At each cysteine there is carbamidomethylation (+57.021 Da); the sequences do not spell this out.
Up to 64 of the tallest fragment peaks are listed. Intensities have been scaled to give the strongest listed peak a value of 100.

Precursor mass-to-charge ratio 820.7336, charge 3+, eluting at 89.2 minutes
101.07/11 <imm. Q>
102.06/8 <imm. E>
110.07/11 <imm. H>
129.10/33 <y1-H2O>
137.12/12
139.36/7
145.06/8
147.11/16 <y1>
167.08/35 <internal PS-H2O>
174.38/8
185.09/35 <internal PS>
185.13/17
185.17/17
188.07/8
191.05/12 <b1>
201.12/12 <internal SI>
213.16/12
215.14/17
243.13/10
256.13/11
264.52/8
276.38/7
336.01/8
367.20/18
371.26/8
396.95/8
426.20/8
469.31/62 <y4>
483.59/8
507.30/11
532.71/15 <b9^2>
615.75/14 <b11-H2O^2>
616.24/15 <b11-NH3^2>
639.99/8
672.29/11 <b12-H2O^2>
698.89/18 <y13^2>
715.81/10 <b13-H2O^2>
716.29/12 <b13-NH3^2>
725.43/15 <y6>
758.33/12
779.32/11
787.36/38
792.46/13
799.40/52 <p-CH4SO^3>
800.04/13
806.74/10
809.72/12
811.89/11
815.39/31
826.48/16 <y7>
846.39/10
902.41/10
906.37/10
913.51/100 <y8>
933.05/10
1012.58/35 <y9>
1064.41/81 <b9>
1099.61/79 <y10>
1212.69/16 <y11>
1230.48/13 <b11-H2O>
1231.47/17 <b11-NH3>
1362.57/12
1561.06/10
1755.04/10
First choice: [Carbamyl]-M[Oxidation]ETTHSFGNPSISVSTQQPPKK, probability 0.90
Mods: carbamylation on the N-terminus and oxidation on M1
Monoisotopic mass: 2459.1751 Da
Explained intensity: 63%
Bonds covered: 10 of 21
Protein match: Lipoma-preferred partner (LPP, Q93052)
Location: 23-44
Order taken from the database: E2-N9, P10-S11, P19-K21

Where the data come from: organism=Homo sapiens. Recorded for this sample: material: cells; strain: 143B.TK- and its rho0 derivative (mixed); method: SILAC labelling, Q Exactive; silac mix: rho0 cells versus parental 143B.TK- cells. The digesting enzyme was trypsin. Peptide fragmentation: HCD.